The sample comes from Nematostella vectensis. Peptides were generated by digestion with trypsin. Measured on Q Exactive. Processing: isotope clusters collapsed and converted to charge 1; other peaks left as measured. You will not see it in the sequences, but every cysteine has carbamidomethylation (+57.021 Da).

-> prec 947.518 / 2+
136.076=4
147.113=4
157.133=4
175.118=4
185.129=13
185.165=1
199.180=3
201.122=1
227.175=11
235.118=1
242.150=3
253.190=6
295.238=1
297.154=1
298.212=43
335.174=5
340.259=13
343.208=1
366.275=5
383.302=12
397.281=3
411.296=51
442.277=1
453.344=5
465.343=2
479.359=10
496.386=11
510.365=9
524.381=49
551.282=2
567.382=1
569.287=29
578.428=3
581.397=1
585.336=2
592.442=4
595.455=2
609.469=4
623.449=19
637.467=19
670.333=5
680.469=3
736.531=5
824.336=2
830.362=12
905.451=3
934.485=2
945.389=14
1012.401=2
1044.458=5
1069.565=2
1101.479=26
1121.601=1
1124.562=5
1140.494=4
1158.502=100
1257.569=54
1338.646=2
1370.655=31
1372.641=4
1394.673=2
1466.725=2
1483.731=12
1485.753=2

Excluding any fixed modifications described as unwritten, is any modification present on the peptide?
The answer is no.

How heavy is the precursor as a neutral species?
1893.021 Da, found by subtracting 1.00728 from the m/z and multiplying the difference by 2.

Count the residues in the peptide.
18 residues long.

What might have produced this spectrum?
ALLLLLVGGVDCTPHGMK, probability 99%

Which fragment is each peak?
y11 (1158.502) | y12 (1257.569) | b4 (411.296) | b5 (524.381) | b3 (298.212) | y13 (1370.655) | y5 (569.287) | y10 (1101.479) | b6 (637.467) | y8 (945.389) | b2 (185.129) | internal-LLL (340.259) | y14 (1483.731) | y7 (830.362) | a4 (383.302) | internal-LL (227.175) | a5 (496.386) | y9 (1044.458) | y6 (670.333) | y3 (335.174) | b7 (736.531) | internal-LLLL (453.344) | a6 (609.469) | y1 (147.113) | a2 (157.133) | y11-H2O (1140.494) | internal-LL-CO (199.180) | y14-NH3 (1466.725) | internal-PH (235.118)

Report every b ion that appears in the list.
b2, b3, b4, b5, b6 and b7.